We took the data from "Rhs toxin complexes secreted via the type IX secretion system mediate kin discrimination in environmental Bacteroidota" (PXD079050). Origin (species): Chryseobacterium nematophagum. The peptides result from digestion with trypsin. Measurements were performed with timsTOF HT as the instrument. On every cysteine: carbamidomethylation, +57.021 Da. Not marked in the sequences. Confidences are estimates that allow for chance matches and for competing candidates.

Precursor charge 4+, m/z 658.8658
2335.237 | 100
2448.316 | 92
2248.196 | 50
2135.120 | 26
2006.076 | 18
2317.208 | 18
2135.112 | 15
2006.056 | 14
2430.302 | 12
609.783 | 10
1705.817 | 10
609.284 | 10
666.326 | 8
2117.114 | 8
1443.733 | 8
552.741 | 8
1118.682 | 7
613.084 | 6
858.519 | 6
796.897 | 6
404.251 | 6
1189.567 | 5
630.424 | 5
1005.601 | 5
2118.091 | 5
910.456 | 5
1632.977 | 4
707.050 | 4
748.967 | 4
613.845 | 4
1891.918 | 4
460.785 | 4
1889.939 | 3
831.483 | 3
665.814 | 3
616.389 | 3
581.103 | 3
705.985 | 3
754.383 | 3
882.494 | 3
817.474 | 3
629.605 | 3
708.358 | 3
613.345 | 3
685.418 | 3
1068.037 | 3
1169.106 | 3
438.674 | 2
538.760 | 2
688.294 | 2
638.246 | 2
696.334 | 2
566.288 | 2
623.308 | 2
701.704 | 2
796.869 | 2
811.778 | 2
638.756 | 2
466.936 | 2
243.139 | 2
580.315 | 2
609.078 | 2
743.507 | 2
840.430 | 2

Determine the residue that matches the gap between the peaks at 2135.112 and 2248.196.
The peaks are 113.084 apart, matching leucine or isoleucine (L/I) with residue mass 113.084.

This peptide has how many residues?
The peptide is 22 residues long.

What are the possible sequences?
#1 AIISLENEEHQHILFDLIIKEK | 99%

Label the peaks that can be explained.
404.251 = y3, 616.389 = y10 2+, 630.424 = y5, 743.507 = y6, 817.474 = y13 2+, 858.519 = y7, 1005.601 = y8, 1118.682 = y9, 1889.939 = b16, 2006.076 = y16, 2117.114 = y17-H2O, 2118.091 = y17-NH3, 2135.112 = y17, 2248.196 = y18, 2317.208 = y19-H2O, 2335.237 = y19, 2430.302 = y20-H2O, 2448.316 = y20

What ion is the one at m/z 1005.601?
At m/z 1005.601: y8, corresponding to the last 8 residues (FDLIIKEK), charge 1+.

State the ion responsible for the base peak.
Ion: y19. m/z: 2335.237. Corresponds to the last 19 residues (SLENEEHQHILFDLIIKEK), charge 1+.

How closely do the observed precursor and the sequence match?
Error +2.6 ppm vs. calculated m/z 658.8641.

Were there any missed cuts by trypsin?
Missed cleavages: 1; C-terminal to K20.